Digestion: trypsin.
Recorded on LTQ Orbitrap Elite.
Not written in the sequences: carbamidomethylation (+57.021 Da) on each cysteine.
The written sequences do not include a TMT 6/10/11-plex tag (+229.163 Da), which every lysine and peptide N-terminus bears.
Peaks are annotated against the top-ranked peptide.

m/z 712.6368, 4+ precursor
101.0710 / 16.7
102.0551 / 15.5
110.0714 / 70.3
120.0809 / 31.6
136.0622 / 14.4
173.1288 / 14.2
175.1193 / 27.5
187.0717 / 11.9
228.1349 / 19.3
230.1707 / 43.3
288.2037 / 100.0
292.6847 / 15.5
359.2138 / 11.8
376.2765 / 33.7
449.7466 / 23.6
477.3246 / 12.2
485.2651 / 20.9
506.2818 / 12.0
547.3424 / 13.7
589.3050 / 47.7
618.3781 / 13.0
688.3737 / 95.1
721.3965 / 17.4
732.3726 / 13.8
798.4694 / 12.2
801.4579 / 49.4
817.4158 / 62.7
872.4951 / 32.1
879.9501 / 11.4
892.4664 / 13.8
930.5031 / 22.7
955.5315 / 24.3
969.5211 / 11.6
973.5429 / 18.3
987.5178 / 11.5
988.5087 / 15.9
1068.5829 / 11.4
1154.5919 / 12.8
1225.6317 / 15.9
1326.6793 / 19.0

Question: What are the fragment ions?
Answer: 175.1193 y1 +R | 288.2037 y2 +L | 817.4158 y7 | 930.5031 y8 +L | 1154.5919 y10 +SH | 1225.6317 y11 +A | 1326.6793 y12 +T | 732.3726 y13(2+) +H | 359.2138 b1 +E | 589.3050 b3 +ET | 688.3737 b4 +V | 801.4579 b5 +L | 872.4951 b6 +A | 973.5429 b7 +T | 879.9501 y16-NH3(2+) | 955.5315 b7-H2O | 187.0717 internal AD | 228.1349 internal VQ | 101.0710 imm(Q) | 102.0551 imm(E) | 110.0714 imm(H) | 230.1707 cleaved tag

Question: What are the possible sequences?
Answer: EETVLATVQALHTASHLSQQADLR
ID confidence: 99%

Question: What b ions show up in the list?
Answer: b1, b3, b4, b5, b6 and b7.

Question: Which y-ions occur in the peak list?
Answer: y1, y2, y7, y8, y10, y11, y12 and y13.

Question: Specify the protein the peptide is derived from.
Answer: Dolichyl-diphosphooligosaccharide--protein glycosyltransferase subunit 2 (Rpn2, P25235), residues 155 to 178.